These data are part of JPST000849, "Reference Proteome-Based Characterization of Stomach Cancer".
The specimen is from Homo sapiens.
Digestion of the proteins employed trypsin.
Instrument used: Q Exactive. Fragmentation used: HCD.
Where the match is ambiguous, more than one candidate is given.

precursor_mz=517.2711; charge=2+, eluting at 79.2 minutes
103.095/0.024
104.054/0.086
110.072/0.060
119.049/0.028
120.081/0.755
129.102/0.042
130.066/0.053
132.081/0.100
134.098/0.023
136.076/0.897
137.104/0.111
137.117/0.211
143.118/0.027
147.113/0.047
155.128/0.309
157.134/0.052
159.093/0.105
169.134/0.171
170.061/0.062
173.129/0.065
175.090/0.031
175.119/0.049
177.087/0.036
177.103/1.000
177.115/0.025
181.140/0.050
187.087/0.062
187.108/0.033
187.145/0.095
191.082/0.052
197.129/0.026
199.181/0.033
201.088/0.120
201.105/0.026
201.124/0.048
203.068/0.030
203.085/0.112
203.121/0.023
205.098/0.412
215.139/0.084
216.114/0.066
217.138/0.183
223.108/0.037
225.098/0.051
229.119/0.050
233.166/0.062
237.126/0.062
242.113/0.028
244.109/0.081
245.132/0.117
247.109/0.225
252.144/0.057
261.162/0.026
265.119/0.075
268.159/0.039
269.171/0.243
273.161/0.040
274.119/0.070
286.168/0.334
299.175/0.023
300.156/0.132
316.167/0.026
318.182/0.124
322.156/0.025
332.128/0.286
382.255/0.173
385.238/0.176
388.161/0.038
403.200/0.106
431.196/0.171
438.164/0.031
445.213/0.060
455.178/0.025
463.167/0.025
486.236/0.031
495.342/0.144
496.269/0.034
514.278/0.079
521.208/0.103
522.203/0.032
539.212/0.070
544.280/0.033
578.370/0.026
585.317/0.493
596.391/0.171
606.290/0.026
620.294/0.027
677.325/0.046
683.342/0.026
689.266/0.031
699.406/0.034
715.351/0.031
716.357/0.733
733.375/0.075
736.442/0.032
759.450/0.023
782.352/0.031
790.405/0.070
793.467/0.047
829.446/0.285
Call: GFIMAEVMK[Label:13C(6)15N(2)]
Certainty: near certain
Mods: a heavy SILAC label on K9; Molecular formula: C40[13C]6H76N8[15N]2O12S2; Intensity explained: 57%; Backbone bonds with an ion: 7 of 8; Protein: Obg-like ATPase 1 (OLA1, Q9NTK5); Neutral mass: 1032.528 Da
What each peak is: 177.103 [a2+], 120.081 [F immonium], 716.357 [y6+], 585.317 [y5+], 205.098 [b2+], 286.168 [y2+], 155.128 [y1+], 332.128 [int(MAE)], 829.446 [y7+], 137.117 [y1-H2O+], 217.138 [int(IM-CO)], 385.238 [y3+], 431.196 [int(MAEV)], 300.156 [int(AEV)], 318.182 [b3+], 201.088 [int(AE)], 245.132 [int(IM)], 203.085 [int(MA)], 104.054 [M immonium], 514.278 [y4+], 233.166 [int(FI-CO)], 187.087 [b2-H2O+], 445.213 [int(IMAE)], 229.119 [int(EV)], 201.124 [int(EV-CO)], 268.159 [y2-H2O+], 496.269 [y4-H2O+], 175.090 [int(MA-CO)], 316.167 [int(IMA)], 261.162 [int(FI)]